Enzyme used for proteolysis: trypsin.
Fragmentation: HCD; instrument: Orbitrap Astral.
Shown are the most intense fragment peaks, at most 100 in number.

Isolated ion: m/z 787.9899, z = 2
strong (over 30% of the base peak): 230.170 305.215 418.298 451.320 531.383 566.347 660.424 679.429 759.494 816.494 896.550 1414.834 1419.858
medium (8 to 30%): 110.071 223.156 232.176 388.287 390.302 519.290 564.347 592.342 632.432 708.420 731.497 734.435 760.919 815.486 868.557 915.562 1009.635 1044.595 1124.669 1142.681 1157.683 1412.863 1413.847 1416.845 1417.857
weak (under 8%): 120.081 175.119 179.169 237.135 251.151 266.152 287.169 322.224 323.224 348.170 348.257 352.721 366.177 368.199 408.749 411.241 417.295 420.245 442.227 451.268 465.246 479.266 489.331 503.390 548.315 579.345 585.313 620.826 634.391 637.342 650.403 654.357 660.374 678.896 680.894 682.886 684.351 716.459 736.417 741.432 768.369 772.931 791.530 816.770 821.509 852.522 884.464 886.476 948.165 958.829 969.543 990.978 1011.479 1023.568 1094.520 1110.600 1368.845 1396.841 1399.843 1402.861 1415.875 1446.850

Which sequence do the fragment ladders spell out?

Precursor m/z 787.9899 at 2+ works out to 1573.965 Da neutral mass.

y series, C-terminal residue first, counted from water plus a proton (19.018):
y1 451.320: +432.302 = K(+304.21)
y2 566.347: +115.027 = D
y3 679.429: +113.082 = L/I
y4 816.494: +137.065 = H
y5 915.562: +99.068 = V
y6 1044.595: +129.033 = E
y7 1157.683: +113.088 = L/I
The whole peptide (MH+) lies 417.29 above the last y ion, matching L/I with the terminal +304.21

b ladder, read from the N-terminal end, beginning with a proton (1.007):
b1 418.298: +417.291 = L/I with the terminal +304.21
b2 531.383: +113.085 = L/I
b3 660.424: +129.041 = E
b4 759.494: +99.070 = V
b5 896.550: +137.056 = H
b6 1009.635: +113.085 = L/I
b7 1124.669: +115.034 = D
From the last b ion up to MH+ less water: 432.29 = K(+304.21)

[TMTpro]-ILEVHIDK[TMTpro], calculated mass 1573.969 Da, is the peptide that was matched. The ladders do not distinguish L from I.

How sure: 99%
Peaks accounted for:
y1	451.320
y2	566.347
y3	679.429
y4	816.494
y4^2+	408.749
y5	915.562
y6	1044.595
y7	1157.683
y7^2+	579.345
b1	418.298
b2	531.383
b3	660.424
b4	759.494
b5	896.550
b6	1009.635
b7	1124.669
a1	390.302
a2	503.390
a3	632.432
a4	731.497
a5	868.557
internal HI-28	223.156
internal VH	237.135
internal HI	251.151
internal EVH	366.177
internal VHID	465.246
immonium H	110.071
intact tag	305.215